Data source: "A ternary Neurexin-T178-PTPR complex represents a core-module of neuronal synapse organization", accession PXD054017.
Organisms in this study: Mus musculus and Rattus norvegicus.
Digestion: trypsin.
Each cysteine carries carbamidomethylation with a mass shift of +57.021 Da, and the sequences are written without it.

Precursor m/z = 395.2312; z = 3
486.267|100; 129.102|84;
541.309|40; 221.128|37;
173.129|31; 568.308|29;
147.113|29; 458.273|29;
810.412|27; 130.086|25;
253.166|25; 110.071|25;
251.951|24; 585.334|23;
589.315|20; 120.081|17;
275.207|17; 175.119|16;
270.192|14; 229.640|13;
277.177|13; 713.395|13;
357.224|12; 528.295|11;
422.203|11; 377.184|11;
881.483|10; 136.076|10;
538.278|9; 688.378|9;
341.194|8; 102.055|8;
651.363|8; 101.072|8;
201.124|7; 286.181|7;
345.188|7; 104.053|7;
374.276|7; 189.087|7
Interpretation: LRSEID[Dehydrated]NVKK, 85%
PTMs: dehydration on D6; Formula: C51H90N16O16; Calculated monoisotopic mass: 1182.6721 Da; Bond coverage: 7 of 9; Neutral mass: 1182.672 Da; Stretches of unproven order: L1-R2, D6-N7
Marked peaks: {"imm. E": 102.055, "y1-H2O": 129.102, "y1-NH3": 130.086, "y1": 147.113, "b2-NH3": 253.166, "b2": 270.192, "y2": 275.207, "b3": 357.224, "y3": 374.276, "a4": 458.273, "b4": 486.267, "y5-NH3": 568.308, "y5": 585.334, "b7": 810.412}